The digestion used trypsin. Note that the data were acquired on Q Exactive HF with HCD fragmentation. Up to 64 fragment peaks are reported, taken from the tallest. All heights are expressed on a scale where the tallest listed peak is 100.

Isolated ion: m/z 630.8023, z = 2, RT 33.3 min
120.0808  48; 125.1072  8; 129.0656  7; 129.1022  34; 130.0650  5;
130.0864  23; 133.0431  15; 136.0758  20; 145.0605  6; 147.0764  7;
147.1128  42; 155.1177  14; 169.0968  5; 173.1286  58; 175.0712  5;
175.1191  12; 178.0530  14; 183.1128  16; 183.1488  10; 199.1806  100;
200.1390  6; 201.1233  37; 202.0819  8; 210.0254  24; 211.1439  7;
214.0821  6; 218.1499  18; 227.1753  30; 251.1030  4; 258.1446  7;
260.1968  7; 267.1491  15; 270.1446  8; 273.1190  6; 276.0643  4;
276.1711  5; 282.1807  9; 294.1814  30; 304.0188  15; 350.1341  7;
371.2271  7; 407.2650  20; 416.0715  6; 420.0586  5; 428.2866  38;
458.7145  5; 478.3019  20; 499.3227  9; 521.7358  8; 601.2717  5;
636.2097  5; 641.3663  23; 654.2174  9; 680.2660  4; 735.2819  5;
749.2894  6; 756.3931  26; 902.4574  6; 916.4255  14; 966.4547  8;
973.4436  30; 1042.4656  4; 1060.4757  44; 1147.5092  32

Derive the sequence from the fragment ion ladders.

The 2+ precursor ion, m/z 630.8023, has neutral mass 1259.590 Da.

From the C-terminus, the y series, with water plus one proton (19.018) as its origin:
y1 147.1128: +128.0950 = K
y2 294.1814: +147.0686 = F
y3 407.2650: +113.0836 = L/I
y4 478.3019: +71.0369 = A
y5 641.3663: +163.0644 = Y
y6 756.3931: +115.0268 = D
y7 916.4255: +160.0324 = C(+57.02)
y8 973.4436: +57.0181 = G
y9 1060.4757: +87.0321 = S
y10 1147.5092: +87.0335 = S
From: last y ion; to: whole peptide (MH+); difference: 113.09 = L/I

The match is the peptide LSSGC[+57.0215]DYALFK. Its calculated mass is 1259.586 Da. The steps do not tell L from I, so the letters chosen there are not shown by the ladders.

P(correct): 99%
Fragment matches: [(147.1128, "y(1)"), (294.1814, "y(2)"), (407.2650, "y(3)"), (478.3019, "y(4)"), (641.3663, "y(5)"), (756.3931, "y(6)"), (916.4255, "y(7)"), (458.7145, "y(7)++"), (973.4436, "y(8)"), (1060.4757, "y(9)"), (1147.5092, "y(10)"), (201.1233, "b(2)"), (129.1022, "y(1)-H2O"), (130.0864, "y(1)-NH3"), (276.1711, "y(2)-H2O"), (1042.4656, "y(9)-H2O"), (521.7358, "y(9)-H2O++"), (183.1128, "b(2)-H2O"), (270.1446, "b(3)-H2O"), (173.1286, "a(2)"), (145.0605, "internal SG"), (147.0764, "internal SS-CO"), (175.0712, "internal SS"), (276.0643, "internal C[+57.0215]D"), (350.1341, "internal DYA"), (120.0808, "imm F"), (133.0431, "imm C(cam)"), (136.0758, "imm Y")]